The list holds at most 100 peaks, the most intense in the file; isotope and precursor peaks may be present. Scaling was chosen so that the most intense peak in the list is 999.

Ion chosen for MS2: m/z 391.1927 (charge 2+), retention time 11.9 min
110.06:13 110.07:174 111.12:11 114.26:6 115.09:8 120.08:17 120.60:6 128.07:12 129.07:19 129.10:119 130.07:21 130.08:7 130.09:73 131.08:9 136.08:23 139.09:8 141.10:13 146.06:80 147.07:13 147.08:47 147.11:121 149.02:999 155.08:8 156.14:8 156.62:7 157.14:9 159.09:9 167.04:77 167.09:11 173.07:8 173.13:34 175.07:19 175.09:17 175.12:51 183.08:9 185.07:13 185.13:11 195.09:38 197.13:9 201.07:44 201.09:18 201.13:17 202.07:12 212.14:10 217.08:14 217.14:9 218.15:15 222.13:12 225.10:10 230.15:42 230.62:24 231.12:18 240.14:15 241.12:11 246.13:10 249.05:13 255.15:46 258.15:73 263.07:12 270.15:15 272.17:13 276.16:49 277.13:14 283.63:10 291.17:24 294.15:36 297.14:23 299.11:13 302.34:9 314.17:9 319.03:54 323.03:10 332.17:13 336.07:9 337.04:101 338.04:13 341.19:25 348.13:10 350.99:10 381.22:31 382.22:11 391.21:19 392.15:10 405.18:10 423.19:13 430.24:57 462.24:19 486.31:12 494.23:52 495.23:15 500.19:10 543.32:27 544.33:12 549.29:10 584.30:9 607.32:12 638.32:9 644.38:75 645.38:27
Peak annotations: 147.11 -> y1, 129.10 -> y1-H2O, 130.09 -> y1-NH3, 430.24 -> y4-CH4SO, 494.23 -> y4, 147.08 -> a2, 230.15 -> y2-CH4SO, 294.15 -> y2, 543.32 -> y5-CH4SO, 341.19 -> b4-H2O, 175.07 -> b2, 270.15 -> b3-H2O, 423.19 -> y3, 544.33 -> y5-CH4SO isotope, 607.32 -> y5, 405.18 -> y3-H2O
Matches:
1. SSIAEM(ox)K	90%
Calculated monoisotopic mass: 780.3688 Da
Mass error: +2.7 ppm
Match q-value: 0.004
Taxon: Drosophila melanogaster
Residues the ladder does not order: none

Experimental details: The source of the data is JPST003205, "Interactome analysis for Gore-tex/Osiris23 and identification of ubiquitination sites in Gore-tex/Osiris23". The sample was prepared from Drosophila melanogaster. Sample conditions: strain: Schneider 2 (S2) cells; material: cultured cells; medium: Sf-900II serum-free medium. The proteins were cleaved with trypsin.